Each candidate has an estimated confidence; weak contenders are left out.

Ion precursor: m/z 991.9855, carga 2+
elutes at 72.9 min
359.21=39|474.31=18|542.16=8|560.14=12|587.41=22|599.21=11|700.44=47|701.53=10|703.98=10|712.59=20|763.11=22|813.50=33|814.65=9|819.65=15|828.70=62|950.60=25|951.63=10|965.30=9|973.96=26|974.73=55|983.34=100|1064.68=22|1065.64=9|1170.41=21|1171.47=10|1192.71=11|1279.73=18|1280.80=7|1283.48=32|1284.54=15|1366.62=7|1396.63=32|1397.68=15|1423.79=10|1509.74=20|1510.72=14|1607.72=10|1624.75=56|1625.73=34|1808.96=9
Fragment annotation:
mz,ion
359.21,y3
474.31,y4
587.41,y5
700.44,y6
813.50,y7
950.60,y8
1064.68,y9
1192.71,y10
1279.73,y11
1366.62,y12
1423.79,y13
712.59,y13++
763.11,y14++
828.70,y15++
560.14,b5
1170.41,b11
1283.48,b12
1396.63,b13
1509.74,b14
1624.75,b15
1808.96,b17
819.65,y15-H2O++
542.16,b5-H2O
599.21,b6-H2O
1607.72,b15-NH3
983.34,p-H2O++
701.53,y6 iso1
814.65,y7 iso1
951.63,y8 iso1
1065.64,y9 iso1
1171.47,b11 iso1
1280.80,y11 iso1
1284.54,b12 iso1
1397.68,b13 iso1
1510.72,b14 iso1
1625.73,b15 iso1
Top hit: (pyro)-QTDMTGSSQNHLLLDALR
Reliability: very high
Molecular formula: C82H135N25O30S | Monoisotopic mass: 1981.9527 Da | Precursor error: +1.9 ppm | Intensity explained: 89% | Bonds covered: 14 of 17 | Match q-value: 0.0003 | Observed mass: 1981.956 Da | Order not shown by the fragments: Q1-D3, A16-L17

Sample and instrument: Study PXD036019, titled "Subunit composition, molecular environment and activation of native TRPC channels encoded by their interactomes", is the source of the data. The study's record names Mus musculus and Rattus norvegicus. Experimental condition: material: brain plasma membrane-enriched fraction; extract: solubilised in ComplexioLyte CL-91. Proteins were cut into peptides with trypsin. Fragments were measured at unit resolution, so match them within 0.5 m/z.